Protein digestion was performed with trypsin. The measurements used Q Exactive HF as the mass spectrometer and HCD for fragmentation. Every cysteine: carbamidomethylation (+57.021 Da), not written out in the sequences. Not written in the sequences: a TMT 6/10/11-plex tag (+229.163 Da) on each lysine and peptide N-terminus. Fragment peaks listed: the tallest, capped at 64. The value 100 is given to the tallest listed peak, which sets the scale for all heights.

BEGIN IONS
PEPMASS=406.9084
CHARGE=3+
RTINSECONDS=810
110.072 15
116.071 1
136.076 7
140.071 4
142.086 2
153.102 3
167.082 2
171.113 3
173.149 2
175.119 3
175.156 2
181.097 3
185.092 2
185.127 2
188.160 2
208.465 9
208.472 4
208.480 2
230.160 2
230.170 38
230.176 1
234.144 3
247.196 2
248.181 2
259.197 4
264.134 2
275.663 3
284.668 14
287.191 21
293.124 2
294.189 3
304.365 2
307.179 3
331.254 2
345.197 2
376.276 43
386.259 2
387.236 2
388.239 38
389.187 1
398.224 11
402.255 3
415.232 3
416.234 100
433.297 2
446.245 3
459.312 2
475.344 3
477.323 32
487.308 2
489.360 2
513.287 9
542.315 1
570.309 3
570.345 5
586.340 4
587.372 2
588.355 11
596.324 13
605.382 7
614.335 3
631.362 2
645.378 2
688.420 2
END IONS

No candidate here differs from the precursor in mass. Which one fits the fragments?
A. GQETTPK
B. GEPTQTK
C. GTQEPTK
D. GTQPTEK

Answer B: GEPTQTK.

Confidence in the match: confident, 99%
Identified fragments:
m/z 230.160: y2-H2O 2+
m/z 230.170: intact tag
m/z 259.197: a1
m/z 287.191: b1
m/z 294.189: y3-H2O 2+
m/z 376.276: y1
m/z 388.239: a2
m/z 398.224: b2-H2O
m/z 416.234: b2
m/z 459.312: y2-H2O
m/z 477.323: y2
m/z 513.287: b3
m/z 586.340: a4
m/z 587.372: y3-H2O
m/z 588.355: y3-NH3
m/z 596.324: b4-H2O
m/z 605.382: y3
m/z 614.335: b4
m/z 688.420: y4-H2O